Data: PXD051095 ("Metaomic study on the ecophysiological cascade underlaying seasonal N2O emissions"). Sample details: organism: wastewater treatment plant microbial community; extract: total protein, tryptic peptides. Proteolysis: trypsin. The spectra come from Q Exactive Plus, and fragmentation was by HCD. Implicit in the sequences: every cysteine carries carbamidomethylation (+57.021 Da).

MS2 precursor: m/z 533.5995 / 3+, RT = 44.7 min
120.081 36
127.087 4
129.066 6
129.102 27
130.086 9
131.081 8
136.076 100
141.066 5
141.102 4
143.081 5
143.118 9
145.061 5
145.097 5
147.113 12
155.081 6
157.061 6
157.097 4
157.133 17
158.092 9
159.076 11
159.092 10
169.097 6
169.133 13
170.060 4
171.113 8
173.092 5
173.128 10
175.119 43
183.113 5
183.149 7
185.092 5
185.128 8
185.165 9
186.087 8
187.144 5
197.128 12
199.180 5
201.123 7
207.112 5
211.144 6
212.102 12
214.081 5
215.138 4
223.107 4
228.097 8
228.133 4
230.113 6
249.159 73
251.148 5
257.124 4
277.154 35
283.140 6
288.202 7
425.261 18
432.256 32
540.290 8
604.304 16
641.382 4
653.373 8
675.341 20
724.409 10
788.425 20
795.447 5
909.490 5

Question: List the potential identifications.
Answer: GSSSAASAANAAIDHIR
Assignment confidence: 0.99

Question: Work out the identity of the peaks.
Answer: 145.061 b2 | 158.092 y1-NH3 | 175.119 y1 | 214.081 b3-H2O | 288.202 y2 | 425.261 y3 | 540.290 y4 | 653.373 y5 | 724.409 y6 | 795.447 y7 | 909.490 y8

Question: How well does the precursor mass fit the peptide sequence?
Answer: Theoretical m/z = 533.6009, thus error = -2.6 ppm.

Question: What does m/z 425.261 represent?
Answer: The signal at m/z 425.261 is annotated y3: the last 3 residues (HIR), charge 1+.

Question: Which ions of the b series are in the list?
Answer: b2.

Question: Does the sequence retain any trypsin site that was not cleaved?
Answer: It has none.